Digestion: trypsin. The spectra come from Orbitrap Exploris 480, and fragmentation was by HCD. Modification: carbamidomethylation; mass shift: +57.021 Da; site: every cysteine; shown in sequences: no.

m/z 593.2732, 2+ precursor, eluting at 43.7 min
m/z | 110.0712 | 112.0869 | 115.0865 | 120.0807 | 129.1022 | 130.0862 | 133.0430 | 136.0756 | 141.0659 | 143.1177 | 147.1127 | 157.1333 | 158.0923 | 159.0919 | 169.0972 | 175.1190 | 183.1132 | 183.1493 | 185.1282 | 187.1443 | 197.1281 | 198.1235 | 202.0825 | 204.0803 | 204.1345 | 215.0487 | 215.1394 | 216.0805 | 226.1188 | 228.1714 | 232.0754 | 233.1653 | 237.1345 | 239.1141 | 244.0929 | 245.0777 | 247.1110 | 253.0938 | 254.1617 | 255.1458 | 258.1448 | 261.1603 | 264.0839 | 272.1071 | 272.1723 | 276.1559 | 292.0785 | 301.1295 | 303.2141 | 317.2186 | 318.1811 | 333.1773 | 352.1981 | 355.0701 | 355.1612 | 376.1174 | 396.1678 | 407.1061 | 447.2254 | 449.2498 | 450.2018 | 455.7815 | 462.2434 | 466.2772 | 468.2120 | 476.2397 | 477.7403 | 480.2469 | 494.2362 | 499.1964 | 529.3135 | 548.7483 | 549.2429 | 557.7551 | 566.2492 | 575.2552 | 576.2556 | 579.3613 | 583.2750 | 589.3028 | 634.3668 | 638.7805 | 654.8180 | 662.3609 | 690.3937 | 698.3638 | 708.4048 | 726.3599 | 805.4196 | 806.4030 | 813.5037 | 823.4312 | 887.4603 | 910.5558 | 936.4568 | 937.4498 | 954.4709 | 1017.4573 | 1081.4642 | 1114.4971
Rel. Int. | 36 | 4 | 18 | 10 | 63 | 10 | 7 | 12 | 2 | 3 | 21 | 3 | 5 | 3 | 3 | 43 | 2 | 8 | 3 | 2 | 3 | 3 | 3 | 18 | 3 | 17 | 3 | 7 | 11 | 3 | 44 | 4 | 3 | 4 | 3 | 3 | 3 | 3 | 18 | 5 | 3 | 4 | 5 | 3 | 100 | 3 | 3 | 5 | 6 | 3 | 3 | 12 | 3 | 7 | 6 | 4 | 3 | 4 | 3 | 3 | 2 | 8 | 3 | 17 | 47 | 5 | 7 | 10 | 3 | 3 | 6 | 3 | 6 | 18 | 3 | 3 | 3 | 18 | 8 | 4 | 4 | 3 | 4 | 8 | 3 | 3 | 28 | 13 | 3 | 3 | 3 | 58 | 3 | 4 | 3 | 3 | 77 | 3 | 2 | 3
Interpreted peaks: 112.0869 -> imm. R-NH3, 133.0430 -> imm. C(cam), 136.0756 -> imm. Y, 158.0923 -> y1-NH3, 175.1190 -> y1, 204.0803 -> a2, 232.0754 -> b2, 303.2141 -> y2, 376.1174 -> internal MDE, 407.1061 -> internal CMD, 449.2498 -> y3-NH3, 466.2772 -> y3, 477.7403 -> y7++, 548.7483 -> y8-H2O++, 549.2429 -> y8-NH3++, 557.7551 -> y8++, 579.3613 -> y4, 690.3937 -> y5-H2O, 708.4048 -> y5, 805.4196 -> y6-H2O, 806.4030 -> y6-NH3, 823.4312 -> y6, 936.4568 -> y7-H2O, 937.4498 -> y7-NH3, 954.4709 -> y7, 1114.4971 -> y8
First choice: ACMDEIYKR (firm, 99%)
Calculated mass: 1184.5318 Da
Bond coverage: 8 of 8
Measured neutral mass: 1184.532 Da